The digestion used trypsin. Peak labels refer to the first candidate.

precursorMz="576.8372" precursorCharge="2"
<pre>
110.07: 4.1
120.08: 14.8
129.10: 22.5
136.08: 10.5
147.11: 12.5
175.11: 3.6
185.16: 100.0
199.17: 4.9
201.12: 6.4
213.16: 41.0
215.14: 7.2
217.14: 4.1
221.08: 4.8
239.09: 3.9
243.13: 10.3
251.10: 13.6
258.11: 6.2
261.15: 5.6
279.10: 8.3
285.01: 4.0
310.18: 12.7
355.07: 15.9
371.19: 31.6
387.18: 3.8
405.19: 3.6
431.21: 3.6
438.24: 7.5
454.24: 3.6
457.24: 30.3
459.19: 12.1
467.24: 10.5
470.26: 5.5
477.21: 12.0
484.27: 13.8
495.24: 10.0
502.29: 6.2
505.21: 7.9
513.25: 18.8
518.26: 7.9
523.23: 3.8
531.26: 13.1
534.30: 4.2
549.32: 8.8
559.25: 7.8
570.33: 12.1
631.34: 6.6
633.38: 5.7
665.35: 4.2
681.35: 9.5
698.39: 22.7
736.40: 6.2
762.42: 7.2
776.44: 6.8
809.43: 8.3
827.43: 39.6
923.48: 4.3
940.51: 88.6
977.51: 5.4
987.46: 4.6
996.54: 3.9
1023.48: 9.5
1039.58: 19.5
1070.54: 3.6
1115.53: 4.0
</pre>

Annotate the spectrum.
147.11 is y1; 310.18 is y2; 457.24 is y3; 570.33 is y4; 827.43 is y6; 940.51 is y7; 1039.58 is y8; 213.16 is b2; 681.35 is y5-NH3; 923.48 is y7-NH3; 185.16 is a2; 215.14 is internal-IE-CO; 243.13 is internal-IE; 258.11 is internal-EQ; 371.19 is internal-IEQ; 470.26 is internal-VIEQ; 518.26 is internal-EQIF; 120.08 is immonium F; 136.08 is immonium Y

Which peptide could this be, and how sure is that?
IVIEQIFYK [99%]

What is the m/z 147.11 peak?
The identity of the m/z 147.11 peak is y1: the last residue (K), charge 1+.

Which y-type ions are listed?
y1, y2, y3, y4, y6, y7 and y8.

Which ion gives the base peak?
You are looking at a2 at m/z 185.16, which corresponds to the first 2 residues (IV), charge 1+, minus CO.